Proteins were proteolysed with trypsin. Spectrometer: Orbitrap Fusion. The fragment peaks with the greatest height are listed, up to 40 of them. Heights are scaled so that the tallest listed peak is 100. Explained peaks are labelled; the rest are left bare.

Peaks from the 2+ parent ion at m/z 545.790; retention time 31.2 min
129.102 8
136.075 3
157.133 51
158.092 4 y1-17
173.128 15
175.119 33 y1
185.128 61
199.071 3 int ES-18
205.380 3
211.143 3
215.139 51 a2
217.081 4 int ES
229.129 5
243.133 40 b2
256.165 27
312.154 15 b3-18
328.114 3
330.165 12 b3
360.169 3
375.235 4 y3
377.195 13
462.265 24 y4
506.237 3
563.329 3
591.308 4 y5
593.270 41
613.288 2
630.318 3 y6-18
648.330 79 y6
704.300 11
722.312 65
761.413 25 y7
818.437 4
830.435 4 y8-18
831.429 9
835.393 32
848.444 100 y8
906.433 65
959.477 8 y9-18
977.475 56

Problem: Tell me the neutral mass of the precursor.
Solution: (m/z − 1.00728) × 2 = 1089.565 Da.

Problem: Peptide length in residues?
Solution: A total of 10 residues.

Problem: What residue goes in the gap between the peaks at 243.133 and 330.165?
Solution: Difference 87.032, in line with serine (S) (residue mass 87.032).

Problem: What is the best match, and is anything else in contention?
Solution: LESLGESSLR (firm)
Apparently also in the isolation window: IAAIESEMAR, charge 2, m/z 545.78; its peaks: b2 185.128, b3 256.165, y3 377.195, y4 506.237, y5 593.270, y6 722.312, y7 835.393, y8 906.433, y9 977.475